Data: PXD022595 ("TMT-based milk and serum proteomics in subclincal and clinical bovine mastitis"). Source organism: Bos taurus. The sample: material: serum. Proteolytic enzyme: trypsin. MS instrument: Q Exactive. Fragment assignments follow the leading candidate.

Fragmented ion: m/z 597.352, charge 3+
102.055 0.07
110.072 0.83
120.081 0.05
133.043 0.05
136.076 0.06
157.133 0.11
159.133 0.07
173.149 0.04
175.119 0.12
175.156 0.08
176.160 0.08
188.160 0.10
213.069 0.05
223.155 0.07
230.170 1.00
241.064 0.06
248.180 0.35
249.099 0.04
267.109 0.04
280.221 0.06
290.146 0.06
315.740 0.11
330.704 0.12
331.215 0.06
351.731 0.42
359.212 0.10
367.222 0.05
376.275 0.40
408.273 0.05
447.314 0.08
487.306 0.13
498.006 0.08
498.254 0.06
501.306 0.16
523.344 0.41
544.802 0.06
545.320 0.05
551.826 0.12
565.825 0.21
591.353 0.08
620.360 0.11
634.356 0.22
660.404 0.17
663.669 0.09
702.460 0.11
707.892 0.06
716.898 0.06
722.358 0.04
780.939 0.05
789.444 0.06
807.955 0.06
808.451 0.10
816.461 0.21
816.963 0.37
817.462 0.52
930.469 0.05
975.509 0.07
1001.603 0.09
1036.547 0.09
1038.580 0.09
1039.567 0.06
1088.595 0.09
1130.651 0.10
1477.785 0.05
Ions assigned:
376.275: y1 +K[TMT6plex]
523.344: y2 +F
660.404: y3 +H
330.704: y3^2+
789.444: y4 +E
975.509: y6 +GE
1088.595: y7 +L
544.802: y7^2+
702.460: b2 +[TMT6plex]-K[TMT6plex]D
351.731: b2^2+
408.273: b3^2+ +L
1001.603: b5 +GE
501.306: b5^2+
1130.651: b6 +E
565.825: b6^2+
634.356: b7^2+ +H
707.892: b8^2+ +F
591.353: p-H2O^3+
249.099: EH-H2O internal
267.109: EH internal
102.055: imm. E
110.072: imm. H
120.081: imm. F
230.170: tag ion
Best match: [TMT6plex]-K[TMT6plex]DLGEEHFK[TMT6plex], 99%
Modified residues: a TMT 6/10/11-plex tag on the N-terminus, a TMT 6/10/11-plex tag on K1 and a TMT 6/10/11-plex tag on K9 | Elemental formula: C73[13C]12H135N16[15N]3O22 | Explained intensity: 54% | Backbone bonds with an ion: 6 of 8 | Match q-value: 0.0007 | From protein: Albumin (ALB, P02769)